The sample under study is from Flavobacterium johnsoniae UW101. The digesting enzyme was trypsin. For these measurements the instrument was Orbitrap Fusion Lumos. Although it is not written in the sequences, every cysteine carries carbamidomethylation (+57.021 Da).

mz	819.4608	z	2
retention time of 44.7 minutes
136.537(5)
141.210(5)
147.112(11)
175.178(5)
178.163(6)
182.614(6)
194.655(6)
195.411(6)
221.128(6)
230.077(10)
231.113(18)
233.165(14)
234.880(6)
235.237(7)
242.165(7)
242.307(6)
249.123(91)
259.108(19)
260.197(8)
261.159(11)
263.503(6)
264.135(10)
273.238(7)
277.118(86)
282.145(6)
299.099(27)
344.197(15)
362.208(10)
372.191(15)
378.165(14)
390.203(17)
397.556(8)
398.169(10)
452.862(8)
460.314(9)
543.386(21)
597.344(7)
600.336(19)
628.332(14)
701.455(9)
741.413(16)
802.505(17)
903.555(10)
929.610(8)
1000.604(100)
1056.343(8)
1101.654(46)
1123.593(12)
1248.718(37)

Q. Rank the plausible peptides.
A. EFIFTPTTSAGLILK (confident)

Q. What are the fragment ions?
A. y1 at 147.112 | y2 at 260.197 | y5 at 543.386 | y7 at 701.455 | y8 at 802.505 | y9 at 903.555 | y10 at 1000.604 | y11 at 1101.654 | y12 at 1248.718 | b2 at 277.118 | b3 at 390.203 | b2-H2O at 259.108 | b3-H2O at 372.191 | a2 at 249.123 | a3 at 362.208 | int FI-CO at 233.165 | int FI at 261.159

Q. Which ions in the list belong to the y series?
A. y1, y2, y5, y7, y8, y9, y10, y11 and y12.